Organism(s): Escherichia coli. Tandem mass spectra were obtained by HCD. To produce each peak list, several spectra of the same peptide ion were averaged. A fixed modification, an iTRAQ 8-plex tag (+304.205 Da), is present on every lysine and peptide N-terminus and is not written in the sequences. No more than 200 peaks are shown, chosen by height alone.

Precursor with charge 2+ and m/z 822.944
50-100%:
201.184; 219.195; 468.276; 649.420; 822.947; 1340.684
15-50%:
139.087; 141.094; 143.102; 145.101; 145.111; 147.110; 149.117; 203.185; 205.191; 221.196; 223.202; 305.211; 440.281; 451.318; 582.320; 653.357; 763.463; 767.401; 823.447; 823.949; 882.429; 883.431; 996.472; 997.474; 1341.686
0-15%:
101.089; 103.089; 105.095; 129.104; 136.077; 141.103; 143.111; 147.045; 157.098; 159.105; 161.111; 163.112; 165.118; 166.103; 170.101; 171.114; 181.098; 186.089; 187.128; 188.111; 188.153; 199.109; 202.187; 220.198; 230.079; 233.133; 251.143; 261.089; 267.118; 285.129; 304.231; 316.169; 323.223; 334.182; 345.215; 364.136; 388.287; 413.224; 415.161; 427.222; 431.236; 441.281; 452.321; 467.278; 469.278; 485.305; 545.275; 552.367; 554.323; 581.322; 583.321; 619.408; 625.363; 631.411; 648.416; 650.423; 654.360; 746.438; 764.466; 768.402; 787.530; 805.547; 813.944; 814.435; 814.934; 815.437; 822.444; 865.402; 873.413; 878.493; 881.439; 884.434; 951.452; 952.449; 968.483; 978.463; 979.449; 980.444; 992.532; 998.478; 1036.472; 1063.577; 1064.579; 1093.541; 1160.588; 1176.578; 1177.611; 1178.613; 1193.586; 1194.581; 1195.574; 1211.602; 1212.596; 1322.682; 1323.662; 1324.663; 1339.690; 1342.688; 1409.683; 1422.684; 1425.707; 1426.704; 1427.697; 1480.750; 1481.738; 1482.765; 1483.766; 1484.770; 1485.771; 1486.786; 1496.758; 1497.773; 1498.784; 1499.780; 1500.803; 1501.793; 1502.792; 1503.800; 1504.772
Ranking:
1) YNANDNPTK [very high]
Mods: only the fixed ones | Chemical formula: C57[13C]14H113N19[15N]2O23 | Calculated mass: 1643.8729 Da | Bonds covered: 8 of 8 | From protein: Bifunctional aldehyde-alcohol dehydrogenase AdhE (adhE, P0A9Q7) | Residues the ladder does not order: none
Marked peaks:
ion	m/z
imm. Y	136.077
tag ion	305.211
internal NAND	415.161
y5-NH3++	431.236
a1+	440.281
a1+ isotope	441.281
y1+	451.318
y1+ isotope	452.321
b1+	468.276
b1+ isotope	469.278
y2+	552.367
a2+	554.323
b2+	582.320
b2+ isotope	583.321
a3+	625.363
y3-H2O+	631.411
y3+	649.420
y3+ isotope	650.423
b3+	653.357
b3+ isotope	654.360
y4-NH3+	746.438
y4+	763.463
y4+ isotope	764.466
b4+	767.401
b4+ isotope	768.402
prec-H2O++	813.944
prec-NH3++	814.435
prec-NH3++ isotope	814.934
prec-NH3++ 2nd isotope	815.437
prec++	822.947
prec++ isotope	823.447
prec++ 2nd isotope	823.949
b5-NH3+	865.402
y5+	878.493
b5+	882.429
b5+ isotope	883.431
b5+ 2nd isotope	884.434
a6+	968.483
b6-H2O+	978.463
b6-NH3+	979.449
b6-NH3+ isotope	980.444
y6+	992.532
b6+	996.472
b6+ isotope	997.474
b6+ 2nd isotope	998.478
y7+	1063.577
y7+ isotope	1064.579
y8-NH3+	1160.588
y8+	1177.611
y8+ isotope	1178.613
b8+	1194.581
b8+ isotope	1195.574